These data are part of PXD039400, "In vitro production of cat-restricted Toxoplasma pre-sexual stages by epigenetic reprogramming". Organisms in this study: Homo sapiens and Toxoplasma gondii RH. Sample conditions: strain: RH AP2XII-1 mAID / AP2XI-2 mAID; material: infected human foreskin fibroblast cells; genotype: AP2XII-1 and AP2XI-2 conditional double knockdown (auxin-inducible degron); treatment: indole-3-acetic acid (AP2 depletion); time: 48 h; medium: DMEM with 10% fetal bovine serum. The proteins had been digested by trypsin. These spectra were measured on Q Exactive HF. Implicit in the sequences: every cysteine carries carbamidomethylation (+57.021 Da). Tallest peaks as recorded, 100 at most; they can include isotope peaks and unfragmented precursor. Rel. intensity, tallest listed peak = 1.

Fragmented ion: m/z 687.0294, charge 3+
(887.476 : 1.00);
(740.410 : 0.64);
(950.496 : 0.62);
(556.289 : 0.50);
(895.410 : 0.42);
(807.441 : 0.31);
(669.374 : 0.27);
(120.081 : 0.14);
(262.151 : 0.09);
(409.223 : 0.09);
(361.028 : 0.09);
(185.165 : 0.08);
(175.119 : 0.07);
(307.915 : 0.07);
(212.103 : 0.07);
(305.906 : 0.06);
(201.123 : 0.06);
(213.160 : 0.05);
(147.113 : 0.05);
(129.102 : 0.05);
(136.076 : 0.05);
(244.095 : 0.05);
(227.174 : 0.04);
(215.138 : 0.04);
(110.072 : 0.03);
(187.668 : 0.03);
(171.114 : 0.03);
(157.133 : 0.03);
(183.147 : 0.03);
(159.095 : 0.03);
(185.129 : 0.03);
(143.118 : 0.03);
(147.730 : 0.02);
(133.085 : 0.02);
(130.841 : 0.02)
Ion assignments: 120.081 = imm. F; 143.118 = AV-28 internal; 157.133 = AL-28 internal; 171.114 = AV internal; 175.119 = y1; 185.129 = AL internal; 201.123 = SL internal; 212.103 = b3; 262.151 = y2; 409.223 = y3; 556.289 = y4; 669.374 = y5; 740.410 = y6; 887.476 = y7
Putative peptide: GGPAVASFPSTSLFALFFSR
ID confidence: good
Mods: none | Formula: C98H143N23O26 | Theoretical neutral mass: 2058.0575 Da | Mass error: +4.3 ppm | Share of listed intensity explained: 59% | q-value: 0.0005 | Organism: Toxoplasma gondii | Neutral mass: 2058.066 Da